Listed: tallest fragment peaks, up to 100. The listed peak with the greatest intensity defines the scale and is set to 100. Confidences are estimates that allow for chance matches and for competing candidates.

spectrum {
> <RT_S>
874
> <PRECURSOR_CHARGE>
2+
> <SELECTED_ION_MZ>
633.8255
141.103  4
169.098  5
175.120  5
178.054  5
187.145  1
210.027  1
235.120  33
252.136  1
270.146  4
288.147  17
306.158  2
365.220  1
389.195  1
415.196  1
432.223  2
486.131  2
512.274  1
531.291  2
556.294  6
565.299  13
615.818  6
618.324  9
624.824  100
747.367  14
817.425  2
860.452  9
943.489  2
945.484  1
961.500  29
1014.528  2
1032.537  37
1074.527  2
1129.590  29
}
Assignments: internal PA-CO (141.103); internal PA (169.098); y1 (175.120); b2 (235.120); internal PAT-H2O (252.136); internal PAT (270.146); b3-H2O (288.147); b3 (306.158); b4-H2O (389.195); y3-NH3 (415.196); y3 (432.223); internal PATIE (512.274); y4 (531.291); y10-H2O 2+ (556.294); y10 2+ (565.299); y5 (618.324); p-H2O 2+ (624.824); y6 (747.367); b8-H2O (817.425); y7 (860.452); y8-H2O (943.489); b9-H2O (945.484); y8 (961.500); y9-H2O (1014.528); y9 (1032.537); b10-H2O (1074.527); y10 (1129.590)
Candidate sequences:
  HPATIESVQER, probability 99%
Mods: none
Molecular formula: C53H87N17O19
Theoretical neutral mass: 1265.6364 Da
Cleavages seen: 9 of 10
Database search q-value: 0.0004
Protein's organism: Kuenenia stuttgartiensis
Neutral mass: 1265.636 Da
Residues the ladder does not order: Q9-E10

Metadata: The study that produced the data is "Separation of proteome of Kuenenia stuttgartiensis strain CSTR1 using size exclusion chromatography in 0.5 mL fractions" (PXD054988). In terms of species, the sample is from Candidatus Kuenenia stuttgartensis. The sample: run type: fraction series; strain: CSTR1; material: cell extract; extract: size exclusion fraction F18 (0.5 mL); fraction: F18. Protease for the digest: trypsin. Mass spectrometer: Orbitrap Fusion. Fragmentation method: HCD.